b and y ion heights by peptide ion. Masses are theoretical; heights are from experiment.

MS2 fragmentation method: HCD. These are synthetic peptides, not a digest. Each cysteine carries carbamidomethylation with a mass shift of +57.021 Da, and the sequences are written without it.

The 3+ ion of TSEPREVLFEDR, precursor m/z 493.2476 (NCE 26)
175.119 4 y1
189.087 15 b2
283.632 5 y4²⁺
290.146 8 y2
318.130 2 b3
340.174 3 y5²⁺
350.667 2 b6²⁺
400.201 4 b7²⁺
419.188 10 y3
456.743 1 b8²⁺
566.257 29 y4
580.807 100 y9²⁺
645.328 62 y10²⁺
679.341 11 y5
688.844 70 y11²⁺
700.326 4 b6
799.394 12 b7
912.479 6 b8

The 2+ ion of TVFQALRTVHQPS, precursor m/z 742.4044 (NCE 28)
106.050 4 y1
201.123 14 b2
203.103 50 y2
331.161 7 y3
468.220 7 y4
577.327 39 b10²⁺
641.357 100 b11²⁺
642.346 32 y11²⁺
689.883 7 b12²⁺
816.473 4 b7
937.521 4 y8
1008.559 4 y9
1016.589 25 b9
1136.617 4 y10
1153.648 29 b10
1281.706 25 b11
1283.686 11 y11

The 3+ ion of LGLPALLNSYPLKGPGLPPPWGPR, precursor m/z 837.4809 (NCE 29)
171.113 8 b2
175.119 2 y1
272.172 2 y2
284.197 9 b3
306.666 1 y5²⁺
355.193 6 y6²⁺
381.250 2 b4
403.719 31 y7²⁺
452.287 16 b5
537.298 2 y10²⁺
565.371 14 b6
565.809 1 y11²⁺
612.325 6 y5
629.856 9 y12²⁺
678.455 4 b7
709.378 16 y6
734.925 29 y14²⁺
806.431 100 y7
816.456 15 y15²⁺
859.972 13 y16²⁺
916.994 39 y17²⁺
919.515 3 y8
973.536 37 y18²⁺
976.536 3 y9
1030.078 23 y19²⁺
1065.597 14 y20²⁺
1073.589 18 y10
1114.123 64 y21²⁺
1130.611 40 y11
1199.176 5 y23²⁺
1252.730 2 b12
1258.705 5 y12
1371.790 2 y13
1468.842 11 y14

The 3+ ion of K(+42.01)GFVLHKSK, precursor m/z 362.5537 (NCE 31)
147.113 16 y1
228.134 38 b2
234.145 44 y2
250.153 21 y4²⁺
306.695 16 y5²⁺
356.229 18 y6²⁺
362.240 61 y3
375.203 100 b3
426.758 3 b7²⁺
429.763 11 y7²⁺
458.274 33 y8²⁺
474.271 15 b4
499.299 77 y4
587.355 2 b5
612.383 70 y5
711.451 34 y6
724.414 2 b6

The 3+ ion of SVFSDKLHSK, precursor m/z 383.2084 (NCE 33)
147.113 58 y1
187.108 60 b2
234.145 82 y2
306.695 17 y5²⁺
364.208 18 y6²⁺
371.204 100 y3
407.725 76 y7²⁺
481.259 62 y8²⁺
484.288 53 y4
612.383 44 y5
727.410 57 y6
814.442 89 y7

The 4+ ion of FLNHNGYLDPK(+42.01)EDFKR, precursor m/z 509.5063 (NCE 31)
175.119 6 y1
225.645 3 y3²⁺
261.160 3 b2
303.214 1 y2
321.175 1 y7³⁺
397.212 3 y9³⁺
432.732 3 y6²⁺
450.282 7 y3
481.259 100 y7²⁺
538.772 13 y8²⁺
554.274 2 y13³⁺
565.309 5 y4
592.288 5 y14³⁺
595.314 4 y9²⁺
629.983 4 y15³⁺
683.326 5 b6
694.352 19 y5
705.357 3 y11²⁺
762.378 1 y12²⁺
846.389 6 b7
864.457 8 y6
961.510 11 y7
1076.537 3 y8

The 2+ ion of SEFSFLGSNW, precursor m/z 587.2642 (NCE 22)
205.097 91 y1
217.082 71 b2
319.140 51 y2
364.150 30 b3
406.172 17 y3
451.182 19 b4
463.194 100 y4
576.278 63 y5
598.251 30 b5
711.335 66 b6
723.346 24 y6
768.356 9 b7
810.378 25 y7
957.446 30 y8
969.431 17 b9

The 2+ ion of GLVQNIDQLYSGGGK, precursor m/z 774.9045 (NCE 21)
147.113 3 y1
171.113 14 b2
204.134 7 y2
261.156 7 y3
270.181 31 b3
318.177 19 y4
398.240 16 b4
405.209 45 y5
512.283 14 b5
568.273 38 y6
576.288 1 y11²⁺
625.367 35 b6
640.318 68 y12²⁺
681.357 26 y7
689.852 57 y13²⁺
740.394 9 b7
809.415 16 y8
868.452 6 b8
924.442 100 y9
981.536 14 b9
1037.526 31 y10
1144.600 15 b10
1151.569 61 y11
1231.632 5 b11
1279.628 26 y12
1288.653 2 b12
1345.675 2 b13
1378.696 3 y13